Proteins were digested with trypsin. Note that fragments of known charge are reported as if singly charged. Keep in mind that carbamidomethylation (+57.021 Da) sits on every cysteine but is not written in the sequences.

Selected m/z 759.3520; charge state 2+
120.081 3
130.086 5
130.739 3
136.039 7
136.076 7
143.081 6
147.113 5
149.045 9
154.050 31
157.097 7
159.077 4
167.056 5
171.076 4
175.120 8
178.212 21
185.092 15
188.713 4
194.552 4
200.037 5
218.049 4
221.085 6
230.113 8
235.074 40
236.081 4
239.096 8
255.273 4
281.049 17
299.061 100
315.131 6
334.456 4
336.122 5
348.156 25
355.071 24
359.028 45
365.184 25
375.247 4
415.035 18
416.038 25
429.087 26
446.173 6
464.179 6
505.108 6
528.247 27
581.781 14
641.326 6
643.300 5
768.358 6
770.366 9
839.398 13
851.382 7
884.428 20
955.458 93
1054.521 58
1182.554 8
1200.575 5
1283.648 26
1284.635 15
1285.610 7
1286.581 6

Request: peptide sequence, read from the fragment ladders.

Precursor: m/z 759.3520; charge: 2+; neutral mass: 1516.689 Da.

y ions in order from the C-terminus, measured from water plus a proton (19.018):
y1 147.113: +128.095 = K
y(n) 365.184: +218.071 = a gap consistent with A + M(+15.99), or M + S
y(n) 528.247: +163.063 = Y
y(n) 641.326: +113.079 = L/I
y(n) 770.366: +129.040 = E
y(n) 884.428: +114.062 = N
y(n) 955.458: +71.030 = A
y(n) 1054.521: +99.063 = V
Last y ion to MH+: 463.18 = an unresolved gap

Reading the b ions from the N-terminus, with a proton (1.007) as the start:
b2 235.074: +234.067 = a gap consistent with M(+15.99) + S
b3 336.122: +101.048 = T
b4 464.179: +128.057 = Q

The steps fix {234.067}TQVANELY{218.071}K, where a mass stands for residues that they leave open. I and L are not distinguished.

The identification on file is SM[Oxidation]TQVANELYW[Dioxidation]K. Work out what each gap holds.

SM[Oxidation] weighs 234.067, for the gap of 234.067.
W[Dioxidation] weighs 218.069, for the gap of 218.071.
The whole peptide comes to 1516.687 Da, against 1516.689 measured.

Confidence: fairly confident
Peak identities:
147.113,y1
365.184,y2
528.247,y3
641.326,y4
770.366,y5
884.428,y6
955.458,y7
1054.521,y8
1283.648,y10
235.074,b2
336.122,b3
464.179,b4
130.086,y1-NH3
348.156,y2-NH3
171.076,b2-CH4SO
446.173,b4-H2O
230.113,internal TQ
315.131,internal ANE
136.076,immonium Y